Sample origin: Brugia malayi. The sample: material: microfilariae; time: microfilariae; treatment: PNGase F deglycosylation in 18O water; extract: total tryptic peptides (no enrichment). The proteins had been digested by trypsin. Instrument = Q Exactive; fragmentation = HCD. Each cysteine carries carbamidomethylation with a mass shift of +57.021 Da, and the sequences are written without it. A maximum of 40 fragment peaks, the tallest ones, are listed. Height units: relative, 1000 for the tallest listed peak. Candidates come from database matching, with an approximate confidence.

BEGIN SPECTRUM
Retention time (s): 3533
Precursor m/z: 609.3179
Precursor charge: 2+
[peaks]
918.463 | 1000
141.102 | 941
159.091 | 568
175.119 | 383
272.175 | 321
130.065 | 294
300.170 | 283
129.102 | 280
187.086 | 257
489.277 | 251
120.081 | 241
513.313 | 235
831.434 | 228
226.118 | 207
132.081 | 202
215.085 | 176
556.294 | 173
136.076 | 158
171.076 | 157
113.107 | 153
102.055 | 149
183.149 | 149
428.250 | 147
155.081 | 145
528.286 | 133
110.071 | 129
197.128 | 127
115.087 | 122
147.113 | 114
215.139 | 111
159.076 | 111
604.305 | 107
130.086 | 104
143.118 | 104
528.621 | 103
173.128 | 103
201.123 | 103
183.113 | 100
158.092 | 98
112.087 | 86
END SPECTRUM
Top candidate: LWSGGLDNTVR (confidence 99%)
Formula: C53H84N16O17; Calculated monoisotopic mass: 1216.6200 Da; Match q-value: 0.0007; Protein: BMA-UNC-37, isoform b (bma-unc-37, A0A0I9NBE0); Residues: 504-514; Species: Brugia malayi; Order taken from the database: L1-W2, G4-L6, N8-V10
Identified fragments: {"y1 +R": 175.119, "y4 +NTV": 489.277, "y5 +D": 604.305, "y8 +GGL": 831.434, "y9 +S": 918.463, "b2 +LW": 300.170, "y1-NH3": 158.092, "a2": 272.175, "Imm-R-NH3": 112.087, "Imm-W": 159.091}